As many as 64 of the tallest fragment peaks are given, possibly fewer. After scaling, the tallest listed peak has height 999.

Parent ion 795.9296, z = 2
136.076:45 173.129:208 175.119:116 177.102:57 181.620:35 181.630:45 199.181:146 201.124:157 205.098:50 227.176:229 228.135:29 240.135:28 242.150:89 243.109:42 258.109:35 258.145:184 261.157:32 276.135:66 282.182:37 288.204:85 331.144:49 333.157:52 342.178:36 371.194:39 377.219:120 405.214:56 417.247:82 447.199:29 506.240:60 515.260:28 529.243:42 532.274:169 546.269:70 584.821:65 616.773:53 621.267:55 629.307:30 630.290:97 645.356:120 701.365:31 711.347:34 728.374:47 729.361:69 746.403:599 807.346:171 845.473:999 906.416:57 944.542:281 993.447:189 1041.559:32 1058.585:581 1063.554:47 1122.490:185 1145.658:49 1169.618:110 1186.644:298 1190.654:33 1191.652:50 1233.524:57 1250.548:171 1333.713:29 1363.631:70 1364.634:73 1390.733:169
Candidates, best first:
- SLGFQNVVTIDELR [very high]
Elemental formula: C70H115N19O23 | Bond coverage: 12 of 13 | Source protein: Haloacid dehalogenase-like hydrolase domain-containing 5 isoform X3 (Hdhd5, A0A9J7GFF1) | Protein positions: 148-161 | Protein's organism: Cricetulus griseus | Neutral mass: 1589.845 Da | Order not shown by the fragments: S1-L2
Ions assigned: 173.129: a2 | 175.119: y1 | 177.102: internal-GF-28 | 201.124: b2 | 205.098: internal-GF | 240.135: b3-18 | 243.109: internal-QN | 258.145: b3 | 276.135: internal-FQ | 288.204: y2 | 333.157: internal-GFQ | 342.178: internal-QNV | 377.219: a4 | 405.214: b4 | 417.247: y3 | 447.199: internal-GFQN | 515.260: b5-18 | 532.274: y4 | 584.821: y10-18^2+ | 629.307: b6-18 | 630.290: b6-17 | 645.356: y5 | 728.374: b7-18 | 729.361: b7-17 | 746.403: y6 | 845.473: y7 | 944.542: y8 | 1058.585: y9 | 1169.618: y10-17 | 1186.644: y10 | 1333.713: y11 | 1390.733: y12
Looks chimeric with: LLIQESVWDEAMR [z=2] - 227.176: b2 | 506.240: y4 | 621.267: y5 | 807.346: y6 | 906.416: y7 | 993.447: y8 | 1122.490: y9 | 1250.548: y10 | 1363.631: y11

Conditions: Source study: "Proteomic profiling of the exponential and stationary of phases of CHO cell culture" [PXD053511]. Species of origin: Cricetulus griseus. Sample conditions: strain: CHO-K1GS (non-antibody producing); material: cell pellet; medium: CD FortiCHO with 4 mM L-glutamine; treatment: cycloheximide before harvest; dose: 100 µg/ml for 5 min; time: 96 h (exponential phase). Proteins were digested with trypsin. Instrument: Orbitrap Eclipse; fragmentation: HCD.